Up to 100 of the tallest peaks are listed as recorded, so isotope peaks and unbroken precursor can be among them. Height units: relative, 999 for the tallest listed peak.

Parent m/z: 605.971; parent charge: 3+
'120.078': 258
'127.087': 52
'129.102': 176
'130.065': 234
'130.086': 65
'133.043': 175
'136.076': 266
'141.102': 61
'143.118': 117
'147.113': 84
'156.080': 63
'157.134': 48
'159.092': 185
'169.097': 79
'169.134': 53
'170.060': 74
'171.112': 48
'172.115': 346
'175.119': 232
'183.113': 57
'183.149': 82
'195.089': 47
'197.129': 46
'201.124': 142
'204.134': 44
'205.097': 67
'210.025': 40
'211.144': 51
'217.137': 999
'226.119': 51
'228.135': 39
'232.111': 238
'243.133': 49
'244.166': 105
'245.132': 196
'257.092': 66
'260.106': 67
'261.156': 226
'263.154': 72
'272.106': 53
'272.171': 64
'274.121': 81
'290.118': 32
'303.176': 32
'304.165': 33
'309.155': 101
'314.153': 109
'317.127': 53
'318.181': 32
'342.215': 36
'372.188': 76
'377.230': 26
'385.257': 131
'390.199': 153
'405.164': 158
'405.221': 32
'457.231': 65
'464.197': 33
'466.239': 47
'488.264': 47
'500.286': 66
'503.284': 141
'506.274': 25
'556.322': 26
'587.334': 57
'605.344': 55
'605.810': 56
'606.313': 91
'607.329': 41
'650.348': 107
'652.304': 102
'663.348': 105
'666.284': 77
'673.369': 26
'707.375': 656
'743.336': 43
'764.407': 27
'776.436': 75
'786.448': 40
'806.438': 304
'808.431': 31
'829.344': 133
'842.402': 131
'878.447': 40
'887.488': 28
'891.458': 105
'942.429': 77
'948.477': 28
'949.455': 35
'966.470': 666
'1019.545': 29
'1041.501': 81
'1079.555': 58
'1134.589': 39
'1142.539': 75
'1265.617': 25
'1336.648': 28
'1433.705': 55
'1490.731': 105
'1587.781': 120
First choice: none found

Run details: Proteolytic enzyme: trypsin. Instrument of acquisition: Q Exactive.